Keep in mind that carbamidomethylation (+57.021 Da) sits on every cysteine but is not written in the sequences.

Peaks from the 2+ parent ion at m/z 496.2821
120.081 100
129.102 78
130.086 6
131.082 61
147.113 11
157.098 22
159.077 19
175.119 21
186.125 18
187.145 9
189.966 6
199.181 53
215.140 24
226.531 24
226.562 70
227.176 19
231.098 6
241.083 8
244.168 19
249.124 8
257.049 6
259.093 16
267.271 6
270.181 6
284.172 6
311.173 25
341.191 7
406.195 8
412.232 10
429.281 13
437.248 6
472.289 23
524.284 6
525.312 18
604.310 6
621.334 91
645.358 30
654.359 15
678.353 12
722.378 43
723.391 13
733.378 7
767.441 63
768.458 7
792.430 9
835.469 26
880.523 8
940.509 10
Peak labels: 175.119 is y(1), 437.248 is y(3), 524.284 is y(4), 621.334 is y(5), 311.173 is y(5)^2, 722.378 is y(6), 835.469 is y(7), 157.098 is b(2), 270.181 is b(3), 604.310 is y(5)-17, 129.102 is a(2)
Peptide: GVITPSYVR [very high]
Mods: none
Mass error: -0.2 ppm
Matched intensity: 31%
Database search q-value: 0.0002
Protein: malate dehydrogenase (FOMPIDRAFT_1152597, S8DUW8)
Protein positions: 269-277
Neutral mass: 990.550 Da
Residues the ladder does not order: G1-V2, Y7-V8

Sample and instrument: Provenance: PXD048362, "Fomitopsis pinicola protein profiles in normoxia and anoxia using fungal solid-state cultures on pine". The origin of the sample is Fomitopsis pinicola. Enzyme: trypsin. Analysis was carried out on Orbitrap Exploris 480.